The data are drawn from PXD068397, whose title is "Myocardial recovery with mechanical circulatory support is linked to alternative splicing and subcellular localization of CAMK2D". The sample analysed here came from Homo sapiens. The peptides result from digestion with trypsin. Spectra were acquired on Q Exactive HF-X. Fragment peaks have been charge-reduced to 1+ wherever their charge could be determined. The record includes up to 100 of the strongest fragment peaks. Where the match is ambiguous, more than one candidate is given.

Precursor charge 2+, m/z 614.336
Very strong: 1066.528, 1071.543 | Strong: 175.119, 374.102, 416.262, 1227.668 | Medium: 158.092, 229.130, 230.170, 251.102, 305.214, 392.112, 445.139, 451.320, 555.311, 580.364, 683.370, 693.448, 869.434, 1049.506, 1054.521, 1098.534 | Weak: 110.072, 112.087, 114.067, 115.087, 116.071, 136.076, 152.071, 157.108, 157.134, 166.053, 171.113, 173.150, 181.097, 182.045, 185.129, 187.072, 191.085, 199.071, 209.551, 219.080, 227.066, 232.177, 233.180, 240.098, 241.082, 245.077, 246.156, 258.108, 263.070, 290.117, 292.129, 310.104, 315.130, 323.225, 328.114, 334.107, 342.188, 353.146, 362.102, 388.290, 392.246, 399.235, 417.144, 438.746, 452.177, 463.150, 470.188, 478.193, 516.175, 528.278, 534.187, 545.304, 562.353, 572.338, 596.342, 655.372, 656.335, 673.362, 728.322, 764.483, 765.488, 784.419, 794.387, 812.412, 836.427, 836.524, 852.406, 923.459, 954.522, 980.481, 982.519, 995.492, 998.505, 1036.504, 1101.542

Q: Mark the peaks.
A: [(175.119, "y1 +R"), (246.156, "y2 +A"), (416.262, "y4 +GL"), (545.304, "y5 +E"), (673.362, "y6 +Q"), (836.427, "y7 +Y"), (392.246, "b1 +(tmtpro)-S"), (555.311, "b2 +Y"), (683.370, "b3 +Q"), (812.412, "b4 +E"), (869.434, "b5 +G"), (982.519, "b6 +L"), (157.108, "y1-H2O"), (158.092, "y1-NH3"), (229.130, "y2-NH3"), (399.235, "y4-NH3"), (528.278, "y5-NH3"), (656.335, "y6-NH3"), (852.406, "b5-NH3"), (655.372, "a3"), (784.419, "a4"), (954.522, "a6"), (1227.668, "prec"), (112.087, "R-NH3 immonium"), (136.076, "Y immonium"), (305.214, "tag ion")]

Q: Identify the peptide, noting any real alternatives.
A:
  (tmtpro)-SYQEGLAR	very strong